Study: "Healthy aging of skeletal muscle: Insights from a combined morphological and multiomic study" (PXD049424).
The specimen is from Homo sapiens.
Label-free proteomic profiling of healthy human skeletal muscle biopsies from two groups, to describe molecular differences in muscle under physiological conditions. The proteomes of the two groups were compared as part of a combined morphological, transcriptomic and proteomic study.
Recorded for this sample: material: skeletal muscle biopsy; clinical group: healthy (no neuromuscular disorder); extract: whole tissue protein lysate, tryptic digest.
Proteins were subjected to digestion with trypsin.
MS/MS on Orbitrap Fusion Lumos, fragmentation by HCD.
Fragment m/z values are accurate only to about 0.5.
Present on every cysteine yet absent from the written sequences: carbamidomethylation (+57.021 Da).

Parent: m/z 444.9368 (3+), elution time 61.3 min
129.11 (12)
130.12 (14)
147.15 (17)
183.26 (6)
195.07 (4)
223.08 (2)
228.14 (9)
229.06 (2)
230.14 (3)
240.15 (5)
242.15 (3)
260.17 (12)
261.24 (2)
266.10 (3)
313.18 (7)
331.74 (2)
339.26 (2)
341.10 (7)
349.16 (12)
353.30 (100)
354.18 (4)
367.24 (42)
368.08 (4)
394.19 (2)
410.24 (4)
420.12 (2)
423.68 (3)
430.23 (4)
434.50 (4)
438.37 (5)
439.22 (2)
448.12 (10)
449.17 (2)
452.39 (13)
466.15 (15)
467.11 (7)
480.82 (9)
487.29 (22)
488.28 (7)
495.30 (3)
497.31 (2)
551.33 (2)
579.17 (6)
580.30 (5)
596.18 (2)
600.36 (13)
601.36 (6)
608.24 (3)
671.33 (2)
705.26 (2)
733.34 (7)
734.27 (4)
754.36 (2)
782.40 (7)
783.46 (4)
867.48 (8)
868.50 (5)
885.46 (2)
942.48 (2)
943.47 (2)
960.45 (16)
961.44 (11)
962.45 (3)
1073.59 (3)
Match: HGATVLT(-h2o)ALGGILK
Confidence: 0.90
Runners-up: n/a
Modified residues: dehydration on T7
Chemical formula: C61H105N17O16
Share of listed intensity explained: 57%
Bond coverage: 11 of 13
Explained peaks: y1 (147.15); y2 (260.17); y4 (430.23); y5 (487.29); y6 (600.36); y7 (671.33); y8 (754.36); y9 (867.48); b2 (195.07); b3 (266.10); b5 (466.15); b6 (579.17); b7^2 (331.74); b8 (733.34); b8^2 (367.24); b9^2 (423.68); b10^2 (452.39); b11 (960.45); b11^2 (480.82); b12 (1073.59); y1-H2O (129.11); y1-NH3 (130.12); y2-H2O (242.15); b4-H2O (349.16); b5-H2O (448.12); b11-H2O (942.48); b5-H2O isotope (449.17); y5 isotope (488.28); y6 isotope (601.36); y9 isotope (868.50); b11 isotope (961.44)